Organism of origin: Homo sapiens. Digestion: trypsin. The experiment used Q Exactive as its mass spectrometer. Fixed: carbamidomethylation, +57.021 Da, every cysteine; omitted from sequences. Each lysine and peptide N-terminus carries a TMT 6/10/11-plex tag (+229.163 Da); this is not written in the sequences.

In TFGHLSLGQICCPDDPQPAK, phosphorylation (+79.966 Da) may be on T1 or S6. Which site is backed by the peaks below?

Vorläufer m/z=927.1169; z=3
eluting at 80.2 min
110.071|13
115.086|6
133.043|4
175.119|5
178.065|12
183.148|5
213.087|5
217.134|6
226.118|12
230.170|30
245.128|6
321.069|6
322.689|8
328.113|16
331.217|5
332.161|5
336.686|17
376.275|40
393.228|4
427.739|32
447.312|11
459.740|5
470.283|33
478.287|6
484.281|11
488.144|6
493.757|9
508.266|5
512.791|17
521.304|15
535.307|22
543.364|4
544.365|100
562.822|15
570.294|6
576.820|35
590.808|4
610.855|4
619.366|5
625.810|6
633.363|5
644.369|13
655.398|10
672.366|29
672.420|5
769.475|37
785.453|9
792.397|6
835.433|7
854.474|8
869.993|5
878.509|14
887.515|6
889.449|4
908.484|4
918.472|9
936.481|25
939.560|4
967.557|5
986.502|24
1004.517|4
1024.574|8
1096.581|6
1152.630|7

There is a fit between b4²⁺ at 336.686, b3 at 535.307 and b4 at 672.366 and S6, and none between b4²⁺ at 336.686, b3 at 535.307 and b4 at 672.366 and T1. The modification lies on S6, hence TFGHLS[+79.9663]LGQICCPDDPQPAK.

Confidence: near certain, 99%
Identified fragments: 376.275: y1 | 447.312: y2 | 544.365: y3 | 672.420: y4 | 769.475: y5 | 1096.581: y8 | 331.217: b1 | 478.287: b2 | 535.307: b3 | 672.366: b4 | 336.686: b4²⁺ | 785.453: b5 | 393.228: b5²⁺ | 625.810: b9²⁺ | 655.398: y4-NH3 | 854.474: b6-H3PO4 | 427.739: b6-H3PO4²⁺ | 967.557: b7-H3PO4 | 484.281: b7-H3PO4²⁺ | 1024.574: b8-H3PO4 | 512.791: b8-H3PO4²⁺ | 1152.630: b9-H3PO4 | 576.820: b9-H3PO4²⁺ | 633.363: b10-H3PO4²⁺ | 644.369: a4 | 213.087: PD internal | 226.118: PQ internal | 321.069: CC internal | 328.113: PDD internal | 488.144: CPDD internal | 110.071: immonium H | 133.043: immonium C(cam) | 230.170: cleaved tag